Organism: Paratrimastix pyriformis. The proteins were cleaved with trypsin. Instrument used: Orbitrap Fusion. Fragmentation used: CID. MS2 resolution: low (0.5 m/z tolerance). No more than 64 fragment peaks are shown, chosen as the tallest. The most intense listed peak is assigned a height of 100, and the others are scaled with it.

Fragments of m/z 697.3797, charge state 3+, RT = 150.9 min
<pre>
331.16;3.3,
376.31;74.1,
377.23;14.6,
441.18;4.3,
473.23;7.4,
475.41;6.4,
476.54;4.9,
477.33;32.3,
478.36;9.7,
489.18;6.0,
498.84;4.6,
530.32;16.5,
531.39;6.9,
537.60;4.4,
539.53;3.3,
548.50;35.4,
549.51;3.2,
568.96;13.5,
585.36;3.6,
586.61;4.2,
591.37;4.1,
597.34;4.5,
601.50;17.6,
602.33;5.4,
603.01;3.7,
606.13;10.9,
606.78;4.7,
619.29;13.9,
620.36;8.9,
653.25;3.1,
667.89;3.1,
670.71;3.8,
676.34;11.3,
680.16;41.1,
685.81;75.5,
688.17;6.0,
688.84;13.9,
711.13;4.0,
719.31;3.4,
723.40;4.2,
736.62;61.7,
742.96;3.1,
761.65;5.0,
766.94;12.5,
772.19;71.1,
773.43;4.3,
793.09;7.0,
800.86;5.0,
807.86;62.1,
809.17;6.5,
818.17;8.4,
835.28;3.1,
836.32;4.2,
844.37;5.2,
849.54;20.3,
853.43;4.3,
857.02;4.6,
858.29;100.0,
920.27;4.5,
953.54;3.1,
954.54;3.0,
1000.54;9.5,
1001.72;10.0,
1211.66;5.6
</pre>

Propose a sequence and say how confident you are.
- (+229.16)-TPYQEFTDFLAATK(+229.16) (confidence 99%)

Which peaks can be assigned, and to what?
331.16: b1
376.31: y1
377.23: y1 iso1
477.33: y2
478.36: y2 iso1
530.32: y3-H2O
548.50: y3 or y8²⁺
591.37: b3
601.50: y4-H2O
602.33: y4-H2O iso1
606.13: b8²⁺
619.29: y4
680.16: b9²⁺
719.31: b4
736.62: b10²⁺
772.19: b11²⁺
807.86: b12²⁺
858.29: b13²⁺
1211.66: b8

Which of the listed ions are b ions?
b1, b3, b4, b8, b9, b10, b11, b12 and b13.

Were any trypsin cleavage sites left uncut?
No.

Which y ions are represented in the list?
y1, y2 and y4.